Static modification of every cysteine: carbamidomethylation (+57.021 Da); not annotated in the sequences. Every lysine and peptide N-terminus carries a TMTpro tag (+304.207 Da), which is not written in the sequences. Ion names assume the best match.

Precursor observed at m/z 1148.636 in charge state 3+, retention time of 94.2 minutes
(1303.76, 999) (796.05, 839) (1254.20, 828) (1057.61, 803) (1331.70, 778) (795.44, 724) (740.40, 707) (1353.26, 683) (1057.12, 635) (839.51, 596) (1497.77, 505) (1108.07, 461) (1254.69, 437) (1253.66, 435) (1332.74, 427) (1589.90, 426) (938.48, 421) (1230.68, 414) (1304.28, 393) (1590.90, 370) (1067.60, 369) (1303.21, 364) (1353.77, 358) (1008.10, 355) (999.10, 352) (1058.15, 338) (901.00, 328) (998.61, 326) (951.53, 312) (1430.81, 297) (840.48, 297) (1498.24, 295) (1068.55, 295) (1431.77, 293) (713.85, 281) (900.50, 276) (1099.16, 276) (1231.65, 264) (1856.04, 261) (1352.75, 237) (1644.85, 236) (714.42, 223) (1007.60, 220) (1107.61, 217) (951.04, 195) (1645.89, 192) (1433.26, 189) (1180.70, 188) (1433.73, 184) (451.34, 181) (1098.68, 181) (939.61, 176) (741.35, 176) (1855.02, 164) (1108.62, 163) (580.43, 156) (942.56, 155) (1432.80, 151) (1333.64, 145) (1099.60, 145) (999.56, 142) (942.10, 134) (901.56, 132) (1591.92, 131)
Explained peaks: 451.34 = y1 | 580.43 = y2 | 740.40 = y3 | 839.51 = y4 | 938.48 = y5 | 1067.60 = y6 | 1230.68 = y7 | 1331.70 = y8 | 1430.81 = y9 | 1644.85 = y11 | 1855.02 = y13 | 1098.68 = b4 | 713.85 = b8^2 | 1589.90 = b9 | 795.44 = b9^2 | 901.00 = b11^2 | 951.53 = b12^2 | 1007.60 = b13^2 | 1057.61 = b14^2 | 1108.07 = b15^2 | 1253.66 = b17^2 | 1303.21 = b18^2 | 1353.26 = b19^2 | 1433.26 = b20^2 | 1497.77 = b21^2 | 942.10 = b12-H2O^2 | 998.61 = b13-H2O^2 | 741.35 = y3 isotope | 840.48 = y4 isotope | 939.61 = y5 isotope | 1068.55 = y6 isotope | 1231.65 = y7 isotope | 1332.74 = y8 isotope | 1431.77 = y9 isotope | 1590.90 = b9 isotope | 1645.89 = y11 isotope
Likeliest peptide: YKPTAEGAYPITLVTYEVVCEK (99%)
Explained intensity: 59%
Bond coverage: 14 of 21
Protein match: Phosphate-binding protein (KY5_3809, A0A291QBG6)
Position in protein: 303-324
Precursor neutral mass: 3442.886 Da
Specificity: one end was not made by the enzyme
Stretches of unproven order: Y1-T4, A5-A8, P10-I11

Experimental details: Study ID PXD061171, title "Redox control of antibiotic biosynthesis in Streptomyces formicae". The specimen is from Streptomyces formicae. Experimental condition: material: whole-cell biomass; medium: SFM agar; time: 5 days growth. Digested with trypsin. The peptide ions were fragmented by CID; the mass spectrometer was Orbitrap Eclipse. Fragments were measured at unit resolution, so match them within 0.5 m/z.